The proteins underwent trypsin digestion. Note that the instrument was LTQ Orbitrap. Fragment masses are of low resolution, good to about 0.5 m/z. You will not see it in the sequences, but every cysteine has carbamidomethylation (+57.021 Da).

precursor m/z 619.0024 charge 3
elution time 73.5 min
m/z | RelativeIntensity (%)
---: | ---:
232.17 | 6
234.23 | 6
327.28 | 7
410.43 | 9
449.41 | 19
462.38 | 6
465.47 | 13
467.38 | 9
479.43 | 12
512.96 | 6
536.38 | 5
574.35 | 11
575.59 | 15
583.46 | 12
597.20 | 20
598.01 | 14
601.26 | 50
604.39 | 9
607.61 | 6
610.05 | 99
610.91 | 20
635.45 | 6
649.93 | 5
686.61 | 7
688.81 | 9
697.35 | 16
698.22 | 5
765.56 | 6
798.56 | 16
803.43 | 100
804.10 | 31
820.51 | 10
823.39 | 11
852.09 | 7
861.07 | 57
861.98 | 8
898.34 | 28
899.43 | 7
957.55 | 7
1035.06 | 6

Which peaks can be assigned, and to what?
697.35 (y12^2); 465.47 (y12^3); 803.43 (y14^2); 536.38 (y14^3); 861.07 (y15^2); 462.38 (b4); 820.51 (b7); 957.55 (b8); 479.43 (b8^2); 823.39 (b14^2)

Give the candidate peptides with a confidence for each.
K[Label:13C(6)]DPDINMHPLFFALGK[Label:13C(6)] - 0.99